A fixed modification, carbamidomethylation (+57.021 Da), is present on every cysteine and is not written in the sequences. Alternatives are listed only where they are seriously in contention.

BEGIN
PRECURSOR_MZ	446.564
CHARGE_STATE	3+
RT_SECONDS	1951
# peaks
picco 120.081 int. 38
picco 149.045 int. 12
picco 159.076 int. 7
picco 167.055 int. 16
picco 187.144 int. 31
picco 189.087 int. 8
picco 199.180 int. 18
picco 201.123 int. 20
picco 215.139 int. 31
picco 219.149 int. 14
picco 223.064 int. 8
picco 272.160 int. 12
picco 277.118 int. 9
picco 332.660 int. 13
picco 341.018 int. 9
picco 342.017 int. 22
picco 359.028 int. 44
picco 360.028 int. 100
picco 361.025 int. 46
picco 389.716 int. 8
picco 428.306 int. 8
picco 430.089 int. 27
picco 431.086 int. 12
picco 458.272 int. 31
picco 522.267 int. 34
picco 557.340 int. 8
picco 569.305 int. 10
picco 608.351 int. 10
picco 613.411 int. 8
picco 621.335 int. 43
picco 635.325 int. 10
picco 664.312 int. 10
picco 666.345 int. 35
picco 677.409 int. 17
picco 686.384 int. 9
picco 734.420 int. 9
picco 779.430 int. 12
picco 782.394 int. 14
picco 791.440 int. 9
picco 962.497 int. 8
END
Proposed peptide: VFELM[+31.9898]TSLHTK, 0.25
Neutral mass: 1336.670 Da
Assignments:
686.384,y6
962.497,y8 +LM[+31.9898]
219.149,a2
120.081,immonium F

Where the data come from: Species: Homo sapiens. Sample conditions: material: PBMC-derived macrophages; treatment: IFN-gamma; dose: 10 ng/mL; time: 48 h; medium: RPMI-1640 with 5% human serum and M-CSF. The proteins underwent trypsin digestion. Note that the data were acquired on Orbitrap Exploris 480 with HCD fragmentation.